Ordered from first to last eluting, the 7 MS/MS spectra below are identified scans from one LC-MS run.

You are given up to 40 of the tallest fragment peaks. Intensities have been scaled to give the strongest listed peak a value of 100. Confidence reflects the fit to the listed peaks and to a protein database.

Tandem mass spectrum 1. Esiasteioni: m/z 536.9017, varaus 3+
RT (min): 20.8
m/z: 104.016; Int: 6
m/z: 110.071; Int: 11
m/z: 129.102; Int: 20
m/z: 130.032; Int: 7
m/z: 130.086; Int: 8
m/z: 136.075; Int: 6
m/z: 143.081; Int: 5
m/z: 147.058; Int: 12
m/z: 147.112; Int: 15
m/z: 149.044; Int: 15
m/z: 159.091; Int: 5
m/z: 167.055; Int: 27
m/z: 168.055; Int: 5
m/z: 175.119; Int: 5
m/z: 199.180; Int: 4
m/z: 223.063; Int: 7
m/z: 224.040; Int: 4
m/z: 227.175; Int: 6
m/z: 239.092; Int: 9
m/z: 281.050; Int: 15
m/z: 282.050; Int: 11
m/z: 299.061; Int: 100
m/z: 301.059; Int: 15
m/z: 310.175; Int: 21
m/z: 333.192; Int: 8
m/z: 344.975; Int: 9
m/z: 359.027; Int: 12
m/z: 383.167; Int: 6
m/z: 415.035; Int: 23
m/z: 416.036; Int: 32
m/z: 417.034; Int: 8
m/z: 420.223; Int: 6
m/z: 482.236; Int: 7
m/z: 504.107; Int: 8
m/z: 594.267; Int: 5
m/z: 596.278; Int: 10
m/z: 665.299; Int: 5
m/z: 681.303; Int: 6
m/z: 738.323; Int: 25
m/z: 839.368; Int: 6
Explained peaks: y1 +K = 147.112; y2 +W = 333.192; y3 +S = 420.223; y4 +C[+71.0371] = 594.267; y5 +S = 681.303; y6 +G = 738.323; y7 +T = 839.368; b4 = 383.167; b5 +V = 482.236; b6 +N = 596.278; y1-H2O = 129.102; y1-NH3 = 130.086; immonium H = 110.071; immonium W = 159.091
Putative IDs:
- STHGVNC[+71.0371]TGSC[+71.0371]SWK (prob. 90%)

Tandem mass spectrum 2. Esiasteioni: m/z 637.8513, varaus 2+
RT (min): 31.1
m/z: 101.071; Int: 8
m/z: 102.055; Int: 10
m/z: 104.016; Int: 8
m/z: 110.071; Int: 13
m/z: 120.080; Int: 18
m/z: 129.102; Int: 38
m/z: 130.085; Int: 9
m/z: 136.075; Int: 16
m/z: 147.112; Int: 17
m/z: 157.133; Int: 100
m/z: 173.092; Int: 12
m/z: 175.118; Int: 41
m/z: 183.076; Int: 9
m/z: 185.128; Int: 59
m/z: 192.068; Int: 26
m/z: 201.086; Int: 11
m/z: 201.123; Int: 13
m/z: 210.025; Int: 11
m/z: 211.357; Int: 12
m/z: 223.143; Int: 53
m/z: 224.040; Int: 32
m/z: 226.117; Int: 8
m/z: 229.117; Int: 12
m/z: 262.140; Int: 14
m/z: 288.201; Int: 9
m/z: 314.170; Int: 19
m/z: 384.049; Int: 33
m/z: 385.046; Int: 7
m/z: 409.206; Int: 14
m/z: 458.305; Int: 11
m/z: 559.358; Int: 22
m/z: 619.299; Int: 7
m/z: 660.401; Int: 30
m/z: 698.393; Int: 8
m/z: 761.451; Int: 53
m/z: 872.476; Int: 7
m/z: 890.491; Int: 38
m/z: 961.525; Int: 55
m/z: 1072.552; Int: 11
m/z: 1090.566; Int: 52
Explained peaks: y1 +R = 175.118; y2 +L = 288.201; y4 +AV = 458.305; y5 +T = 559.358; y6 +T = 660.401; y7 +T = 761.451; y8 +E = 890.491; y9 +A = 961.525; y10 +E = 1090.566; b2 +AI = 185.128; b3 +E = 314.170; y8-H2O = 872.476; y10-H2O = 1072.552; a2 = 157.133; int TA = 173.092; int EA-H2O = 183.076; int EA = 201.086; immonium E = 102.055
Putative IDs:
- AIEAETTTAVLR (prob. 99%)
Theoretical neutral mass: 1273.6878 Da; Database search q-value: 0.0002; Residues the ladder does not order: A1-I2, A9-V10

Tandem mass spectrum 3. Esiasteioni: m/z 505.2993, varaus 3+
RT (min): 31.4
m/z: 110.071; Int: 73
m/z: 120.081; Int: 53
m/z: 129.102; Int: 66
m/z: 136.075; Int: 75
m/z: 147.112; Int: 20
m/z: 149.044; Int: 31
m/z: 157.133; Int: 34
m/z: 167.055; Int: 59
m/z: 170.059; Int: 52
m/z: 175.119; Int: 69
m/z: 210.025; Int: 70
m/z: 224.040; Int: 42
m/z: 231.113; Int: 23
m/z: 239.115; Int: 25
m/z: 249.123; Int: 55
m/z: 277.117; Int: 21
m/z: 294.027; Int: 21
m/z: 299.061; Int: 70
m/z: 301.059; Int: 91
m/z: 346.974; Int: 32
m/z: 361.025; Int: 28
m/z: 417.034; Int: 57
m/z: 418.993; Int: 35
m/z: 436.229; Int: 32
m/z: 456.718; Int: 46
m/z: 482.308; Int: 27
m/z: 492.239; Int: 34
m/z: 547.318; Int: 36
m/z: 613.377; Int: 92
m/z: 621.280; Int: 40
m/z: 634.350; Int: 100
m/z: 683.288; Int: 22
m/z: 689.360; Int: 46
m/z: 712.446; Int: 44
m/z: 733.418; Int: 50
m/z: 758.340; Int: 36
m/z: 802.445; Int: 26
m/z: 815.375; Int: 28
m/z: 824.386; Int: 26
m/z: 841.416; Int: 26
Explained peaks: y1 +K = 147.112; y5 = 613.377; y6 +V = 712.446; b6 = 689.360; b7 +I = 802.445; y1-H2O = 129.102; y4-NH3 = 482.308; y10-NH3^2 = 547.318; immonium F = 120.081
Putative IDs:
- KFQVGEIVNVRPK (prob. 90%)
Theoretical neutral mass: 1512.8776 Da; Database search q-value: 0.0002; Residues the ladder does not order: K1-E6, N9-P12

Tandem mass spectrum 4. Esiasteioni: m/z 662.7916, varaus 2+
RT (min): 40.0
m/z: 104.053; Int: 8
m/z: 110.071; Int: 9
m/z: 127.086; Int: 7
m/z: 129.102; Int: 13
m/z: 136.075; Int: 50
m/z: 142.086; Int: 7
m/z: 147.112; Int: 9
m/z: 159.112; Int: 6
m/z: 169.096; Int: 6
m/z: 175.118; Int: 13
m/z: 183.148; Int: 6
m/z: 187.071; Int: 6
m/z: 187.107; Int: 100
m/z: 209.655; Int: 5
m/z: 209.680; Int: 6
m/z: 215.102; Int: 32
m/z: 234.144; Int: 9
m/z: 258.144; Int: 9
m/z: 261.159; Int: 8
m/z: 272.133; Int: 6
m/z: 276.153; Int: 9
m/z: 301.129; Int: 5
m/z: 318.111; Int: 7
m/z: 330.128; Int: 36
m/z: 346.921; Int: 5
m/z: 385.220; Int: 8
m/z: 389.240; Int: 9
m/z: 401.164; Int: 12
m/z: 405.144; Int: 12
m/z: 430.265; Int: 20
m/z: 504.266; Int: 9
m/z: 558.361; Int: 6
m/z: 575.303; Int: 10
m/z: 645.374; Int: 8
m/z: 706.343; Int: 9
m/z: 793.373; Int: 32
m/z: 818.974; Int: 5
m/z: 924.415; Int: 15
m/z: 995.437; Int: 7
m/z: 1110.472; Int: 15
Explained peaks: y1 +K = 147.112; y2 +E = 276.153; y3 +I = 389.240; y4 +D = 504.266; y5 +A = 575.303; y6 +M = 706.343; y7 +S = 793.373; y8 +M = 924.415; y9 +A = 995.437; y10 +D = 1110.472; b2 +DV = 215.102; b3 +D = 330.128; b4 +A = 401.164; y1-H2O = 129.102; y2-H2O = 258.144; a2 = 187.107; int DA = 187.071; int DAM = 318.111; int DAMS = 405.144; immonium M = 104.053
Putative IDs:
- DVDAMSMADIEK (prob. 99%)
Theoretical neutral mass: 1323.5687 Da; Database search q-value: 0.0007; Residues the ladder does not order: D1-V2

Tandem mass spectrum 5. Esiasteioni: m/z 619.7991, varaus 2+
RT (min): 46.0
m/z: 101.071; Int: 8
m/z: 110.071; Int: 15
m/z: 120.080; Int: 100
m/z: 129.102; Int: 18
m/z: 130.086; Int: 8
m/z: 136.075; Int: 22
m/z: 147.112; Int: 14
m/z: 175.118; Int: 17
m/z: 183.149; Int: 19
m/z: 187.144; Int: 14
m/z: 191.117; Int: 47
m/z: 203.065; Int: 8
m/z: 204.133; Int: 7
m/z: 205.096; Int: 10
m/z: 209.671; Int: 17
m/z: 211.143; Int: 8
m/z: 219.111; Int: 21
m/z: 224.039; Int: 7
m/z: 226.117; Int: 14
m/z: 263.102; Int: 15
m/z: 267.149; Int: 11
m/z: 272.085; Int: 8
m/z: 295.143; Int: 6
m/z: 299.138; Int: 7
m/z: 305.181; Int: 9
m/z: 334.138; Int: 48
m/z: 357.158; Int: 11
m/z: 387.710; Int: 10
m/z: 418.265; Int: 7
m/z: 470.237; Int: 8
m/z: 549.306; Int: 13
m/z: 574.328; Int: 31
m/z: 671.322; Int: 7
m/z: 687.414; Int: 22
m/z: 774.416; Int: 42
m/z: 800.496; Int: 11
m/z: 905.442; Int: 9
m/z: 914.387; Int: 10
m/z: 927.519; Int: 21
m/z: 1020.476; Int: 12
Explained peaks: y1 +K = 147.112; y2 +G = 204.133; y3 +T = 305.181; y4 +L = 418.265; y5 +M = 549.306; y7 +PQ = 774.416; y7^2 = 387.710; y9 +DM = 1020.476; b2 +AF = 219.111; b3 +D = 334.138; y1-H2O = 129.102; y1-NH3 = 130.086; a2 = 191.117; int PQ = 226.117; int FD = 263.102; int MPQ = 357.158; immonium Q = 101.071; immonium F = 120.080
Putative IDs:
- AFDMPQMLTGK (prob. 99%)
Theoretical neutral mass: 1237.5835 Da; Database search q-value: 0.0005; Residues the ladder does not order: A1-F2, P5-Q6

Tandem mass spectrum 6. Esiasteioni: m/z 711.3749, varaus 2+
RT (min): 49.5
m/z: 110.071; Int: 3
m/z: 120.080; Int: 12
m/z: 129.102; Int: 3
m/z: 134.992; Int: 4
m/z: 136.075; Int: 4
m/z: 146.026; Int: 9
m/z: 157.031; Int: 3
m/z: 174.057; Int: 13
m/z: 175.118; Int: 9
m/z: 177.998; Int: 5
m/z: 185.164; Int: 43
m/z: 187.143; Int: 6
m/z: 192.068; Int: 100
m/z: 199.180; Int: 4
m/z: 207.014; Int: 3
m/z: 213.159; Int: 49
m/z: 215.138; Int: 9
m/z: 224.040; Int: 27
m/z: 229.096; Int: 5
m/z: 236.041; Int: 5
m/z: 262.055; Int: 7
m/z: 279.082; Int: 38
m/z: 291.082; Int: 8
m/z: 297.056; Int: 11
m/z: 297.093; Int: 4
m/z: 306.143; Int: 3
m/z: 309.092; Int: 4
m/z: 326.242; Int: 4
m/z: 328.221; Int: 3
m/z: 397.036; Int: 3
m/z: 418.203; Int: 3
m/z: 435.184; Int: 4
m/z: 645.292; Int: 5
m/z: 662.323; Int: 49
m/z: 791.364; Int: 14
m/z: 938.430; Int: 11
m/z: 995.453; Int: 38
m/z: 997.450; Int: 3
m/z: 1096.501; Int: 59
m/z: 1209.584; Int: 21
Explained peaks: y1 +R = 175.118; y4 +GGE = 418.203; y6 +PF = 662.323; y7 +E = 791.364; y8 +F = 938.430; y9 +G = 995.453; y10 +T = 1096.501; y11 +I = 1209.584; b2 +VL = 213.159; b3 +I = 326.242; y6-NH3 = 645.292; a2 = 185.164; int IT-CO = 187.143; int IT = 215.138; int TGF = 306.143; int LIT = 328.221; int TGFE = 435.184; immonium F = 120.080
Putative IDs:
- VLITGFEPFGGER (prob. 99%)
Theoretical neutral mass: 1420.7351 Da; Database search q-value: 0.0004; Residues the ladder does not order: V1-L2, P8-F9, G10-E12

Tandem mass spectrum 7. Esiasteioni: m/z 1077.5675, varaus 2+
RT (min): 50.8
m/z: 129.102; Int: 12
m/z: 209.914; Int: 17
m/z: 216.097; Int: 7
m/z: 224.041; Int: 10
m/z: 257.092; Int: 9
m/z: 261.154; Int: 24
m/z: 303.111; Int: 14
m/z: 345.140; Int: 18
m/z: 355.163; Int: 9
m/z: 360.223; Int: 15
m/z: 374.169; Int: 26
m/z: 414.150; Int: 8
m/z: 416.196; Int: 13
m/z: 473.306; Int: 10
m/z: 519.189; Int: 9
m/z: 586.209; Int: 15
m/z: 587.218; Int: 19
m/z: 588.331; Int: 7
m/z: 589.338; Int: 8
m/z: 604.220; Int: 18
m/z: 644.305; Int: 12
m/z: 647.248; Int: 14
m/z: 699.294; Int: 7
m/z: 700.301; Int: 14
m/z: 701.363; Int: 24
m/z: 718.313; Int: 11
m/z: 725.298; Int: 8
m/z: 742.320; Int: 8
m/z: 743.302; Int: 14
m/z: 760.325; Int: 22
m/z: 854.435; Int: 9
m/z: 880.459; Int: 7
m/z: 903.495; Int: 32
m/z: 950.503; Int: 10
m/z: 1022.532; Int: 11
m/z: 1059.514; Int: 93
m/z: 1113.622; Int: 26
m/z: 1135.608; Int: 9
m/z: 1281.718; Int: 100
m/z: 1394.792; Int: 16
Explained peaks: y8 = 903.495; y10 +PL = 1113.622; y12 +PA = 1281.718; y13 +I = 1394.792; b2 +TN = 216.097; b3 +E = 345.140; b4 +C[+71.0371] = 519.189; b5 +Q = 647.248; b6 +I = 760.325; y1-H2O = 129.102; b6-H2O = 742.320; b6-NH3 = 743.302; int PEQ = 355.163; int C[+71.0371]QI = 416.196; int PEQFAA = 644.305
Putative IDs:
- TNEC[+71.0371]QIIPAPLPEQFAAIK (prob. 90%)

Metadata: Digestion was done with trypsin. MS used: Q Exactive HF.